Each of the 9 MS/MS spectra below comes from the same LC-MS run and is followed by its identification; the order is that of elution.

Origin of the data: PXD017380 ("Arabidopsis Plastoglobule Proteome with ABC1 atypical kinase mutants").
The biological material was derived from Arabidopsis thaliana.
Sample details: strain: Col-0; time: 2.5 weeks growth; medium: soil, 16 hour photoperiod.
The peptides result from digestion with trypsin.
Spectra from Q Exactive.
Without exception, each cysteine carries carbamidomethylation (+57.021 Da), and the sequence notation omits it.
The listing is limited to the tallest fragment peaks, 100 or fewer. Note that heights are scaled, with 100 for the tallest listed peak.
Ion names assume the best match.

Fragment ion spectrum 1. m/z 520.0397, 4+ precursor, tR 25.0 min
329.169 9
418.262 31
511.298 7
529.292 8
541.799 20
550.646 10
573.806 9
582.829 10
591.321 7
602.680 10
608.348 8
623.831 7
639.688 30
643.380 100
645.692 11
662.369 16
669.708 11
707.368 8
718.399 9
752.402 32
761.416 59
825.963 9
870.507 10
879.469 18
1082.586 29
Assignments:
y4+: 418.262
y6+: 643.380
y8+: 870.507
y10+: 1082.586
y10++: 541.799
y14++: 761.416
y15+++: 550.646
y17+++: 602.680
y18+++: 645.692
Match: AAEGVKPVDKPDVQPQLGTK (90%)
Monoisotopic mass: 2076.1215 Da
Intensity explained: 59%
Cleavages seen: 8 of 19

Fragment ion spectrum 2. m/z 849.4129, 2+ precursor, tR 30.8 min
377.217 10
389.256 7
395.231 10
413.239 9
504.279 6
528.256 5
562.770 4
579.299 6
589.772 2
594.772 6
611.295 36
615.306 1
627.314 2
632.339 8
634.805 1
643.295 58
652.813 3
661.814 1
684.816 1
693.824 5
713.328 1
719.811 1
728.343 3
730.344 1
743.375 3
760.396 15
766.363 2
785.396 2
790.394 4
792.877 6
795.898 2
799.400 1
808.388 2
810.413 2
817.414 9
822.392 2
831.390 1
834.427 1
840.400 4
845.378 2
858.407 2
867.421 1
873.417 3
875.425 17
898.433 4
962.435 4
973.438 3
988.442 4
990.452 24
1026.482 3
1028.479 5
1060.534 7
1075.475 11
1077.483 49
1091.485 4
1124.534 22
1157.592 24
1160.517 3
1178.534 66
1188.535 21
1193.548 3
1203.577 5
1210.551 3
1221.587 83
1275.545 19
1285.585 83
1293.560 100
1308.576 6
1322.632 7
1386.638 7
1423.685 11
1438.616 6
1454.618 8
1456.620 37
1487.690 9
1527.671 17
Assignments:
y4+: 528.256
y5+: 627.314
y8+: 962.435
y9+: 1091.485
y10+: 1188.535
y10++: 594.772
y11+: 1285.585
y11++: 643.295
y12+: 1386.638
y12++: 693.824
y13+: 1487.690
y14++: 792.877
b4+: 413.239
y10-CH4SO+: 1124.534
y10-CH4SO++: 562.770
y11-CH4SO+: 1221.587
y11-CH4SO++: 611.295
y12-CH4SO+: 1322.632
y12-H2O++: 684.816
y13-CH4SO+: 1423.685
b4-H2O+: 395.231
p-CH4SO++: 817.414
p-H2O++: 840.400
Match: LPTTPPESM[Oxidation]TVSM[Oxidation]FK (99%)
Monoisotopic mass: 1696.8052 Da
Intensity explained: 44%
Cleavages seen: 9 of 14
Another precursor seems to contribute: GLAYDTSDDQQDITR/2 at m/z 849.38, with y3+ 389.256, y4+ 504.279, y5+ 632.339, y6+ 760.396, y7+ 875.425, y8+ 990.452, y9+ 1077.483, y10+ 1178.534, y11+ 1293.560, y12+ 1456.620, y13+ 1527.671

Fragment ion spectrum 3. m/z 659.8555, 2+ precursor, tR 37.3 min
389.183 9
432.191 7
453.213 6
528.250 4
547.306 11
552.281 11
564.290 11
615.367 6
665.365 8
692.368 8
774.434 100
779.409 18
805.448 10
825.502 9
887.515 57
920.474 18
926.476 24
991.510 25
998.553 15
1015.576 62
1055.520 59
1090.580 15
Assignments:
y4+: 547.306
y6+: 774.434
y7+: 887.515
y8+: 1015.576
b4+: 432.191
y8-NH3+: 998.553
b5-NH3+: 528.250
Match: GVM[Oxidation]QILNCVIR (90%)
Monoisotopic mass: 1317.6897 Da
Intensity explained: 52%
Cleavages seen: 4 of 10
Another precursor seems to contribute: YVEFNLVYDR/2 at m/z 659.33, with y3+ 453.213, y4+ 552.281, y5+ 665.365, y6+ 779.409, y7+ 926.476, y8+ 1055.520

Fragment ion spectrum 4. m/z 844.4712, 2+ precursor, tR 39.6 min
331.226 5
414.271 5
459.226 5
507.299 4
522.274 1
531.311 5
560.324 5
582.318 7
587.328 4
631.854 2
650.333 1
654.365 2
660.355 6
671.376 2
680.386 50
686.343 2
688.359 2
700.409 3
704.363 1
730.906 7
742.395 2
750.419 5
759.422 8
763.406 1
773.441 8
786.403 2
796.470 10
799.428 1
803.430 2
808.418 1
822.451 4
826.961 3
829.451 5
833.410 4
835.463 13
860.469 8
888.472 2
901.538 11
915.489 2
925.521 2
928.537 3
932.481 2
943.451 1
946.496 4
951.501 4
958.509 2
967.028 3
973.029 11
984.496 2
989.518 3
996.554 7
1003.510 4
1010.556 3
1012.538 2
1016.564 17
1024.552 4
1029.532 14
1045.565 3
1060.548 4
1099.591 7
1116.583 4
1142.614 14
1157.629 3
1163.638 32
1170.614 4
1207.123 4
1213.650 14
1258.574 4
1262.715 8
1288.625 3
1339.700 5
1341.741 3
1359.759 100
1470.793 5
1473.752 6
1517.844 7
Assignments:
y5+: 531.311
y6+: 660.355
y7+: 773.441
y8+: 901.538
y9+: 1016.564
y10+: 1163.638
y10++: 582.318
y11+: 1262.715
y11++: 631.854
y12+: 1359.759
y12++: 680.386
y13++: 730.906
y14+: 1517.844
y14++: 759.422
b9+: 915.489
b11+: 1157.629
b14+: 1470.793
y12-H2O+: 1341.741
y12-H2O++: 671.376
y14-H2O++: 750.419
b6-H2O+: 507.299
b7-H2O+: 654.365
b10-H2O+: 1010.556
b13-H2O+: 1339.700
p-H2O++: 835.463
internal PVFD: 459.226
internal PVFDKL: 700.409
Match: GLGTPVFDKLEAELAK (99%)
Monoisotopic mass: 1686.9192 Da
Intensity explained: 61%
Cleavages seen: 11 of 15

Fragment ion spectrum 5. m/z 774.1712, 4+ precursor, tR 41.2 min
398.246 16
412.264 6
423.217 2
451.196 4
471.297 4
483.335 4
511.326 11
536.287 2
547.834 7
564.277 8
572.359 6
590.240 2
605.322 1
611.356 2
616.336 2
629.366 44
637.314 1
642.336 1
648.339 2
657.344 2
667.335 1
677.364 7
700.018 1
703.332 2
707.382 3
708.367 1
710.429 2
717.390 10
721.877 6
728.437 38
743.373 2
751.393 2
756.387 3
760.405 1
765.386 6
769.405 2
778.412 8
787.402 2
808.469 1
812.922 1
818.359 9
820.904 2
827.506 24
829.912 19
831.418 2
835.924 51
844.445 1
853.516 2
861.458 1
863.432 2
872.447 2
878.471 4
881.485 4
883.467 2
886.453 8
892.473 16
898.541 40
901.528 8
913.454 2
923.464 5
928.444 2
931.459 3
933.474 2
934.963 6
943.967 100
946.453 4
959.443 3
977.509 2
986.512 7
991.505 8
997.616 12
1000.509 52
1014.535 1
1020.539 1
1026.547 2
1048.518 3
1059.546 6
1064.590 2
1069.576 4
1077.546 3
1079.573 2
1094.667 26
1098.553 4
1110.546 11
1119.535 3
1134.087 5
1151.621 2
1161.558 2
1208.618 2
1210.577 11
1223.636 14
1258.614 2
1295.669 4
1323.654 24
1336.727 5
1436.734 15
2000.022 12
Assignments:
y5+: 471.297
y7+: 629.366
y8+: 728.437
y9+: 827.506
y10+: 898.541
y11+: 997.616
y12+: 1094.667
y12++: 547.834
b4+: 451.196
b5+: 564.277
b6+: 677.364
b7+: 778.412
b9+: 1069.576
b11+: 1295.669
b11++: 648.339
b13++: 765.386
b14++: 829.912
b15++: 886.453
b16++: 943.967
b17+: 2000.022
b17++: 1000.509
b17+++: 667.335
b20++: 1134.087
b20+++: 756.387
y7-H2O+: 611.356
y8-H2O+: 710.429
b7-H2O+: 760.405
b8-H2O+: 923.464
b14-H2O++: 820.904
b16-H2O++: 934.963
b17-H2O++: 991.505
a5+: 536.287
internal PESFEL: 703.332
Match: TDPHILTYKPESFELDIPVAVVGTGLGPK (99%)
Monoisotopic mass: 3092.6434 Da
Intensity explained: 59%
Cleavages seen: 17 of 28

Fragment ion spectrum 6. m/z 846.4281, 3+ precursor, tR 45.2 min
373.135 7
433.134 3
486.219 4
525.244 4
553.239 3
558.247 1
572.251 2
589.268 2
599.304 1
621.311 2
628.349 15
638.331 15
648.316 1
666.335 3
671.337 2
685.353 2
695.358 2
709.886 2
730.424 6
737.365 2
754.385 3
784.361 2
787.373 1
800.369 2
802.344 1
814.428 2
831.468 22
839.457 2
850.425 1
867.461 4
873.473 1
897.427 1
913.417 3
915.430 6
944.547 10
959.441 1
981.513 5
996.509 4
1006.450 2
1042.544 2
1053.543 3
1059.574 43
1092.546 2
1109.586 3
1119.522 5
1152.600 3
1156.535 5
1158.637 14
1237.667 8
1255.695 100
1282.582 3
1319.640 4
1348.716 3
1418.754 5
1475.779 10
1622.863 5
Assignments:
y6+: 730.424
y7+: 831.468
y8+: 944.547
y9+: 1059.574
y10+: 1158.637
y11+: 1255.695
y11++: 628.349
y12+: 1418.754
y12++: 709.886
y13+: 1475.779
y14+: 1622.863
b4+: 433.134
b8+: 787.373
b10+: 915.430
b12+: 1119.522
b13+: 1282.582
y7-NH3+: 814.428
y9-NH3+: 1042.544
y11-H2O+: 1237.667
y16-NH3++: 867.461
b10-H2O+: 897.427
internal DDAA: 373.135
Match: MDDAAIIGGAFGYPVDITNNIELK (90%)
Monoisotopic mass: 2536.2519 Da
Intensity explained: 74%
Cleavages seen: 11 of 23

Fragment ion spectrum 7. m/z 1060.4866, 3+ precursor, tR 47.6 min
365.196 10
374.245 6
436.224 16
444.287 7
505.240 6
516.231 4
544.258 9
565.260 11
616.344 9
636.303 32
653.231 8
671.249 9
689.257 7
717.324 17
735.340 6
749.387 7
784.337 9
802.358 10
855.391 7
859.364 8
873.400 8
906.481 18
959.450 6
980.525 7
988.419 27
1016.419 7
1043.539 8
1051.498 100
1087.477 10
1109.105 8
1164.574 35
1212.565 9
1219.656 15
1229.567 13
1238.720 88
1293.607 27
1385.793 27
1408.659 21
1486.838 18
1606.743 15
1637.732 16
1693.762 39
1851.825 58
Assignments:
y4+: 436.224
y5+: 565.260
y6+: 636.303
y7+: 749.387
y10+: 1051.498
y11+: 1164.574
y12+: 1293.607
y13+: 1408.659
y16+: 1693.762
y18+: 1851.825
b6+: 689.257
b7+: 802.358
b8+: 873.400
b9+: 988.419
b10+: 1087.477
b12+: 1229.567
b6-H2O+: 671.249
b7-H2O+: 784.337
Match: EVEDSELADVAAVSAGNNDEIGNMIAEAMSK (99%)
Monoisotopic mass: 3178.4282 Da
Intensity explained: 57%
Cleavages seen: 16 of 30

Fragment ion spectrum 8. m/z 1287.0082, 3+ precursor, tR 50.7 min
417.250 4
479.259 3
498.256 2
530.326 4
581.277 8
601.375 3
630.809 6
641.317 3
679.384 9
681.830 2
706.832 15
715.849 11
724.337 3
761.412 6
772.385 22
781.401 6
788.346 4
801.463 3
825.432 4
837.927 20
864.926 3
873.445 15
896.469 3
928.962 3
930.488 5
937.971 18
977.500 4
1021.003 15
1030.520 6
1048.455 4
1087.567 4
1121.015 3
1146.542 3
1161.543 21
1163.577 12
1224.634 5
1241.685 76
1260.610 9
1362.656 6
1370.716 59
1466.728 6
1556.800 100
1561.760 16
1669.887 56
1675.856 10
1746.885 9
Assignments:
y4+: 417.250
y5+: 530.326
y6+: 601.375
y9+: 930.488
y12+: 1241.685
y13+: 1370.716
y14+: 1556.800
y15+: 1669.887
b7+: 788.346
b9+: 1048.455
b10+: 1161.543
b10++: 581.277
b11+: 1260.610
b11++: 630.809
b14+: 1561.760
b14++: 781.401
b15++: 837.927
b16++: 873.445
b17++: 937.971
y12-NH3+: 1224.634
b7-CH4SO+: 724.337
b13-H2O++: 715.849
b14-H2O++: 772.385
b16-NH3++: 864.926
b17-H2O++: 928.962
b19-NH3++: 1030.520
internal PTLEAE: 641.317
Match: RPASNM[Oxidation]DPYIVTSLLAETTLLWEPTLEAEALAAQK (90%)
Monoisotopic mass: 3857.9761 Da
Intensity explained: 80%
Cleavages seen: 16 of 34

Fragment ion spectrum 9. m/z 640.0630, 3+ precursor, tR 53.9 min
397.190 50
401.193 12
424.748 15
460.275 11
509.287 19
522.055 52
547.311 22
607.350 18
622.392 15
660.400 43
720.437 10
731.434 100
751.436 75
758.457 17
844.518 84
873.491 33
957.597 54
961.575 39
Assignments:
y4+: 460.275
y5+: 547.311
y6+: 660.400
y7+: 731.434
y8+: 844.518
y9+: 957.597
b6+: 622.392
b7+: 751.436
b9+: 961.575
internal PGLEPL: 607.350
Match: QILPGLEPLLLALSEIAK (90%)
Monoisotopic mass: 1917.1551 Da
Intensity explained: 69%
Cleavages seen: 8 of 17